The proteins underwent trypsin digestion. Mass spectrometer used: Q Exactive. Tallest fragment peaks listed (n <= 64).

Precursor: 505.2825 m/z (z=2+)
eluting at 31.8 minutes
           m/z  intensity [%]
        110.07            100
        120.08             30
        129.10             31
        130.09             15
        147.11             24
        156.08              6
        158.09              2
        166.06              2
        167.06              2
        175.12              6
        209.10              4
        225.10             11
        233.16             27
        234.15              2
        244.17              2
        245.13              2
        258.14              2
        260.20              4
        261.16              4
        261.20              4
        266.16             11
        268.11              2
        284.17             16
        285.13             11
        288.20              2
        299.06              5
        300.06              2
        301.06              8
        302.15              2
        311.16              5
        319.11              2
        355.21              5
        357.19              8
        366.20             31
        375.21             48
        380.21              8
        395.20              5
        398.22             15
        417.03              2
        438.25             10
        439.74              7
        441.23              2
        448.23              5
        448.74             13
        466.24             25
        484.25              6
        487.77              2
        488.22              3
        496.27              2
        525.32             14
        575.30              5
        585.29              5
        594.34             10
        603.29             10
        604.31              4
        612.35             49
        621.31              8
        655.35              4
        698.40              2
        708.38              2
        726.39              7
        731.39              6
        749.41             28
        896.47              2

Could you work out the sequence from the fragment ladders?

The 2+ precursor ion, m/z 505.2825, has neutral mass 1008.550 Da.

y series | from C-terminus | start H2O + H+ (19.018):
y1 147.11: +128.09 = K
y2 284.17: +137.06 = H
y3 355.21: +71.04 = A
y5 525.32: +170.11 = possibly A + V, or G + L/I
y6 612.35: +87.03 = S
y7 749.41: +137.06 = H
y8 896.47: +147.06 = F
Gap from the last y ion to MH+: 113.09 = L/I

From the N-terminus, the b series, with one proton (1.007) as its origin:
b2 261.16: +260.15 = possibly F + L/I
b3 398.22: +137.06 = H
b 655.35: +257.13 = possibly A + W, or E + K, or R + T
b 726.39: +71.04 = A
Remaining mass between the last b ion and MH+ - H2O: 265.16 = possibly H + K

Result: LFHS{170.11}AHK, incomplete where a mass is shown. I and L are not distinguished.

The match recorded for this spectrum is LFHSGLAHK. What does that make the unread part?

GL weighs 170.106, for the gap of 170.11.
Total: 1008.550 Da calculated, 1008.550 Da from the precursor.

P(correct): 0.99
Marked peaks:
* 147.11 = y1
* 284.17 = y2
* 355.21 = y3
* 525.32 = y5
* 612.35 = y6
* 749.41 = y7
* 375.21 = y7++
* 896.47 = y8
* 448.74 = y8++
* 261.16 = b2
* 398.22 = b3
* 655.35 = b6
* 726.39 = b7
* 129.10 = y1-H2O
* 130.09 = y1-NH3
* 266.16 = y2-H2O
* 594.34 = y6-H2O
* 731.39 = y7-H2O
* 366.20 = y7-H2O++
* 439.74 = y8-H2O++
* 380.21 = b3-H2O
* 708.38 = b7-H2O
* 233.16 = a2
* 698.40 = a7
* 496.27 = p-H2O++
* 209.10 = int(AH)
* 225.10 = int(HS)
* 258.14 = int(SGL)
* 285.13 = int(FH)
* 395.20 = int(HSGL)
* 110.07 = immonium H
* 120.08 = immonium F